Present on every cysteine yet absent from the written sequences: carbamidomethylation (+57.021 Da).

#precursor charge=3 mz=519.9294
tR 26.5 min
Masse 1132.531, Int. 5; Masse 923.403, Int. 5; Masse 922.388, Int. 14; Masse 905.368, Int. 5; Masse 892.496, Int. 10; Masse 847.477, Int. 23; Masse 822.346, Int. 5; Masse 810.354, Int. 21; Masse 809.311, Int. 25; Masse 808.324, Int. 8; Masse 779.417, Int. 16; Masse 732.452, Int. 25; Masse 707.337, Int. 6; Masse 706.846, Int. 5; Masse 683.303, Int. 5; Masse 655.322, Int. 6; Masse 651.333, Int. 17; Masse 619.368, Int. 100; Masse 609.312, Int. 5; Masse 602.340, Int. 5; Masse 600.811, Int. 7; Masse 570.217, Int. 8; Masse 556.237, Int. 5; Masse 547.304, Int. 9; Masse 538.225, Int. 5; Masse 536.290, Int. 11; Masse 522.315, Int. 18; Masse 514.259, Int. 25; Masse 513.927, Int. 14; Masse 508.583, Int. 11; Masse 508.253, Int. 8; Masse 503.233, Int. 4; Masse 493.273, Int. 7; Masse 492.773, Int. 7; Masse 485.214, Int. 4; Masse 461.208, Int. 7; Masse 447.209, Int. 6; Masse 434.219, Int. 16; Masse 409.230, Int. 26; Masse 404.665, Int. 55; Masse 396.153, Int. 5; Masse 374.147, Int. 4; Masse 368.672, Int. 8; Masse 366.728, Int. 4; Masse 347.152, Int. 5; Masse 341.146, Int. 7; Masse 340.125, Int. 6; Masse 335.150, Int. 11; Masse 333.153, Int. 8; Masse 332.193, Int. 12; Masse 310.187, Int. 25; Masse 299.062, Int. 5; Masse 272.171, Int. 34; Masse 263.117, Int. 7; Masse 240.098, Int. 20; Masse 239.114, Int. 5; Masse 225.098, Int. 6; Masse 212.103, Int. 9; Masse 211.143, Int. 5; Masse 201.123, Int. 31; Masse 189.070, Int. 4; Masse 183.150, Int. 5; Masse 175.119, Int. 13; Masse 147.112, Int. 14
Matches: {"QQTESHDLPLHPR": "confident, 99%"}
PTMs: none
Calculated monoisotopic mass: 1556.7696 Da
Precursor mass error: -2.0 ppm
Intensity explained: 67%
Bond coverage: 11 of 12
Protein: Retinal-specific phospholipid-transporting ATPase ABCA4 (ABCA4, P78363)
Position in protein: 2251-2263
Residues whose order the peaks leave open: none
What each peak is: 175.119 [y1] | 183.150 [internal-LP-CO] | 211.143 [internal-LP] | 225.098 [internal-SH] | 239.114 [b2-H2O] | 240.098 [b2-NH3] | 272.171 [y2] | 310.187 [y5++] | 340.125 [internal-SHD] | 341.146 [b3-NH3] | 347.152 [b6-H2O++] | 366.728 [y6++] | 404.665 [b7-H2O++] | 409.230 [y3] | 461.208 [b8-H2O++] | 492.773 [y8++] | 493.273 [y8++ isotope] | 513.927 [precursor-H2O+++] | 514.259 [precursor-NH3+++] | 522.315 [y4] | 536.290 [y9++] | 556.237 [b5-H2O] | 600.811 [y10++] | 602.340 [y5-NH3] | 619.368 [y5] | 651.333 [y11++] | 706.846 [y12-NH3++] | 732.452 [y6] | 808.324 [b7-H2O] | 809.311 [b7-NH3] | 847.477 [y7] | 922.388 [b8-NH3] | 1132.531 [b10-NH3]

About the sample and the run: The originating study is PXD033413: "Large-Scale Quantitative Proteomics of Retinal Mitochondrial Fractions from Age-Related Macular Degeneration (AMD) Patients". Source organism: Homo sapiens. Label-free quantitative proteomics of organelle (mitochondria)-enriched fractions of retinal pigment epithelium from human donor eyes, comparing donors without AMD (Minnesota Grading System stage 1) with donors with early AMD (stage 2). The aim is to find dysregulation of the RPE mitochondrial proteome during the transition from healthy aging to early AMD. The sample: material: retinal pigment epithelium, organelle-enriched fraction; clinical group: no AMD (Minnesota Grading System stage 1). Protease for the digest: trypsin. The measurements were made on Orbitrap Fusion Lumos.